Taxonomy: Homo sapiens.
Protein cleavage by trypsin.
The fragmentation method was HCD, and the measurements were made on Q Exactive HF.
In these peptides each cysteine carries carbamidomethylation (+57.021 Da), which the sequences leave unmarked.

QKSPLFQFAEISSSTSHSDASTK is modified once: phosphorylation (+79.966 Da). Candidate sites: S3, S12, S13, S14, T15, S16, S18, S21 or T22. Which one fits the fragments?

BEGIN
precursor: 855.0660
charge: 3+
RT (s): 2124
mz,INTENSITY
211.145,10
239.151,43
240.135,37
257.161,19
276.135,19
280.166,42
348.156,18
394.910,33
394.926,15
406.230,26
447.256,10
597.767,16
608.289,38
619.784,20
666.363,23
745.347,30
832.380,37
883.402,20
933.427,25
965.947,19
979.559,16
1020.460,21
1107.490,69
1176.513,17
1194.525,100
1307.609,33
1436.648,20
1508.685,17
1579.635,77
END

Putting the modification on S3 matches y12 at 1194.525, y13 at 1307.609 and y14 at 1436.648; putting it on S12 does not. S3 fits y11 at 1107.490, y12 at 1194.525 and y13 at 1307.609; the alternative, S13, fails to. Looking at y11 at 1107.490, y12 at 1194.525 and y13 at 1307.609, the match is with S3, not with S14. The location is S3: QKS(ph)PLFQFAEISSSTSHSDASTK.

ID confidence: 99%
Ion assignments: 1194.53 [y12], 1107.49 [y11], 239.15 [b2-18], 608.29 [y6], 240.14 [b2-17], 832.38 [y8], 1307.61 [y13], 745.35 [y7], 406.23 [y4], 933.43 [y9], 1020.46 [y10], 619.78 [b10-18^2+], 1436.65 [y14], 883.40 [y17-17^2+], 257.16 [b2], 276.14 [FQ internal], 348.16 [FAE internal], 1176.51 [y12-18], 597.77 [y12^2+], 211.15 [PL internal]